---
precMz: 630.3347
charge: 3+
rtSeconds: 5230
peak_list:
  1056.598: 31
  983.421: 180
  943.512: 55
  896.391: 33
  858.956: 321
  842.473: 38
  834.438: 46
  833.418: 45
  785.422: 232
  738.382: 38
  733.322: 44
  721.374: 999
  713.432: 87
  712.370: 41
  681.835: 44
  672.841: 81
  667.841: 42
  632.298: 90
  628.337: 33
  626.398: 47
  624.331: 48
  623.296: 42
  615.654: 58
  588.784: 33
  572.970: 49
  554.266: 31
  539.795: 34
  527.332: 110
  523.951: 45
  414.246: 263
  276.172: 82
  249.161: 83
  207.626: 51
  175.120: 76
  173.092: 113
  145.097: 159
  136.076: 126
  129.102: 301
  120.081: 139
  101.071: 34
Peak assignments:
  175.120 y1
  414.246 y4
  207.626 y4^2
  527.332 y5
  626.398 y6
  713.432 y7
  842.473 y8
  943.512 y9
  1056.598 y10
  672.841 y12^2
  721.374 y13^2
  785.422 y14^2
  523.951 y14^3
  858.956 y15^2
  572.970 y15^3
  173.092 b2
  588.784 b10^2
  632.298 b11^2
  681.835 b12^2
  738.382 b13^2
  712.370 y13-18^2
  623.296 b11-18^2
  145.097 a2
  624.331 prec-18^3
  276.172 int FK
  120.081 Imm-F
Peptide call: TAFKPHELTESVLPAAR plus a sodium ion in place of a proton (+21.982 Da), site not determined
Posterior probability: 0.90
From protein: Cytochrome b-c1 complex subunit 2, mitochondrial (QCR2, P07257)
Precursor neutral mass: 1887.982 Da

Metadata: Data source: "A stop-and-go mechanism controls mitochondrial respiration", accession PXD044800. The material is from Saccharomyces cerevisiae. Sample details: material: mitochondria. Digestion: trypsin. Data were collected on Orbitrap Exploris 480.